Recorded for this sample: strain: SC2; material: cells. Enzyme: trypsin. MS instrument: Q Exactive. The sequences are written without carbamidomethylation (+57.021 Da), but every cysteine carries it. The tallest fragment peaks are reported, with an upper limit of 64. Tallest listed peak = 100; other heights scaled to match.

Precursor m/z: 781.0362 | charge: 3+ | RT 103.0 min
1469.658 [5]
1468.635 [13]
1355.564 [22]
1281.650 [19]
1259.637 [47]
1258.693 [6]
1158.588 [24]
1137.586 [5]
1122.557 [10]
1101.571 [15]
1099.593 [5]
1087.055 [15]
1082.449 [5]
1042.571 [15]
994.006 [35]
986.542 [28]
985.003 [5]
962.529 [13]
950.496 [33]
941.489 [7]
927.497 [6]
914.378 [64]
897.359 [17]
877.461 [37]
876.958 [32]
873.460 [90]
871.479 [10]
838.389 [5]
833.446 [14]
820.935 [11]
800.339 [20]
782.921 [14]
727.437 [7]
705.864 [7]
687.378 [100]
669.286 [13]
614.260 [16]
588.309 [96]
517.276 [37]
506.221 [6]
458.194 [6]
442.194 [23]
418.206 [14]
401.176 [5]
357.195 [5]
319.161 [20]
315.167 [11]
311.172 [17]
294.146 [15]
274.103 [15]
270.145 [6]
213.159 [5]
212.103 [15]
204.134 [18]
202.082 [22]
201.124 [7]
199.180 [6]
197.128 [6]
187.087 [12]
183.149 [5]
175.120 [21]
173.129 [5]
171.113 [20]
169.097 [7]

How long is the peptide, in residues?
21 residues long.

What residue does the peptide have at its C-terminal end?
Arginine (R)

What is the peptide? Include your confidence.
#1 NPVGMDWNPATGDLWVAVNER: 99%

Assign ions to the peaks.
int PA (169.097), int VA (171.113), y1 (175.120), int PV (197.128), b2 (212.103), int PAT (270.145), int TGD (274.103), b3-NH3 (294.146), b3 (311.172), int WVA (357.195), y3-NH3 (401.176), y3 (418.206), int PATGD (442.194), y4 (517.276), y5 (588.309), b6 (614.260), y6 (687.378), b7 (800.339), y7 (873.460), b8-NH3 (897.359), b8 (914.378), y8 (986.542), y9 (1101.571), y10 (1158.588), y11 (1259.637), b13 (1355.564), b14 (1468.635)

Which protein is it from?
Sorbosone dehydrogenase family protein (F7D13_15770, A0ABX6EKV1, Methylocystis rosea), residues 263 to 283 (not unique: other genes encoding it, 1).

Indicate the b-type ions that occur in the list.
b2, b3, b6, b7, b8, b13 and b14.

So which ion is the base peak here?
What appears at m/z 687.378 is y6, namely the last 6 residues (VAVNER), charge 1+.